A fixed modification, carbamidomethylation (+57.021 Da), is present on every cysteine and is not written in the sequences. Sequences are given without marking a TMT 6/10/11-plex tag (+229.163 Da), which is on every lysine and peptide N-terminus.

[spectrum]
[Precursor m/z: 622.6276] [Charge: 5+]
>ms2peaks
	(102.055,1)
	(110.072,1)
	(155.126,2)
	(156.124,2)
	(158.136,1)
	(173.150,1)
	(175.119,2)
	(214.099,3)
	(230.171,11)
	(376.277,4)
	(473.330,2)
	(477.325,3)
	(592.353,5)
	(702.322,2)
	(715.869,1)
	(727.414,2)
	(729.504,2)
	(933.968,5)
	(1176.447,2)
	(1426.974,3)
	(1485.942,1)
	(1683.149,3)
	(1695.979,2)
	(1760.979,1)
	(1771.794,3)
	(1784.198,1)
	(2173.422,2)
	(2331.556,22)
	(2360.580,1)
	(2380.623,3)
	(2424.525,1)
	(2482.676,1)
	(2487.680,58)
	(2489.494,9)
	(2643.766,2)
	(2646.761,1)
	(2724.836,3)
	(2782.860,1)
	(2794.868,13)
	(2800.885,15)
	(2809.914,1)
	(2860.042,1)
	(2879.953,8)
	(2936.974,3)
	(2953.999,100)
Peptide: AAKPKAAKPKAAKPK
Conf.: highly likely, 90%
Monoisotopic mass: 3108.1018 Da; Precursor error: -0.1 ppm; Explained intensity: 9%; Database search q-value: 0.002; Neutral mass: 3108.102 Da
Identified fragments: tag ion at 230.171 | y1 at 376.277 | y2 at 473.330 | b3 at 729.504 | y7 at 1426.974 | b8 at 1683.149 | y12 at 2380.623

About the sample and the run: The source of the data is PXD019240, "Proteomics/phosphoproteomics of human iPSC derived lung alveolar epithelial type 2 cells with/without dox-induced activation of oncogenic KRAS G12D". Sample organism: Homo sapiens. Experimental condition: strain: iPSC line with NKX2-1 GFP and SFTPC tdTomato reporters; material: iPSC-derived alveolar epithelial type 2 cells; genotype: doxycycline-inducible KRAS G12D in AAVS1; extract: whole proteome; tmt mix: doxycycline vs vehicle. Digest: trypsin. The instrument was Q Exactive HF-X. Peaks come from MaxQuant's processed lists, in which most multiply charged fragments are given as 1+.